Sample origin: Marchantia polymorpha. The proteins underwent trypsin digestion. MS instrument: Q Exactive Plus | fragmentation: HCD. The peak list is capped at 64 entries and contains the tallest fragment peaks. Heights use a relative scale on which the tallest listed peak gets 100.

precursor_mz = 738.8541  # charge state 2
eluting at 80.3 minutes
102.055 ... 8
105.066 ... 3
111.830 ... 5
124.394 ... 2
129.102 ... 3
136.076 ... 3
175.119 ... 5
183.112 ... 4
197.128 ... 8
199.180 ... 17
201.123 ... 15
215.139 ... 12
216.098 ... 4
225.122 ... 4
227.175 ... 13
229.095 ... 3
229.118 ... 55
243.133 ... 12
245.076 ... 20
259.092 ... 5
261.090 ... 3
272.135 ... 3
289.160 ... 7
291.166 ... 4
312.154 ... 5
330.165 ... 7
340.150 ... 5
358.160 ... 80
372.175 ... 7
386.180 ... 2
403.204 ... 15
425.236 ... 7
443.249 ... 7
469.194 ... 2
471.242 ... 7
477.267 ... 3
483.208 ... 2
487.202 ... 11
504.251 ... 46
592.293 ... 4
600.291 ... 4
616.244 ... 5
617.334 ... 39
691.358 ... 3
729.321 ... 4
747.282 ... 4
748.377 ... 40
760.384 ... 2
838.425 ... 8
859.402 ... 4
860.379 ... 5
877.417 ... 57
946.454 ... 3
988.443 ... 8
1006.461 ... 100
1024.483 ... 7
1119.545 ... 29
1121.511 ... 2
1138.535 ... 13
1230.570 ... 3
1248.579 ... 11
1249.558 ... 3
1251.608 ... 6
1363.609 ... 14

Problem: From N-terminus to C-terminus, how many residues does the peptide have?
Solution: 12 residues in total.

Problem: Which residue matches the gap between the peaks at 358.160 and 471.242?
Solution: Spacing 113.082 -> leucine or isoleucine (L/I), residue mass 113.084.

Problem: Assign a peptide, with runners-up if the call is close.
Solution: IDEIEEMLTNNR [0.99]

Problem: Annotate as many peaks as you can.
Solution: y8 1006.461, b3 358.160, y7 877.417, b2 229.118, y4 504.251, y6 748.377, y5 617.334, y9 1119.545, internal-DE 245.076, a2 201.123, y3 403.204, y11 1363.609, internal-LT 215.139, internal-EI 243.133, internal-DEIE 487.202, y10 1248.579, y8-H2O 988.443, imm(E) 102.055, internal-LT-H2O 197.128, a3 330.165, a4 443.249, y2 289.160, b4 471.242, internal-EIE 372.175, internal-EE 259.092, b3-H2O 340.150, y1 175.119, internal-TN 216.098, b5 600.291, internal-EI-H2O 225.122, y7-H2O 859.402, b6 729.321, y10-H2O 1230.570, y2-NH3 272.135, internal-NN 229.095, internal-EM 261.090, y3-NH3 386.180
Likely co-fragmented peptide: LLINGEFVDSVSGK (2+, m/z 739.40): b2 227.175, y3 291.166, y5 477.267, y6 592.293, y7 691.358, y8 838.425, y11 1138.535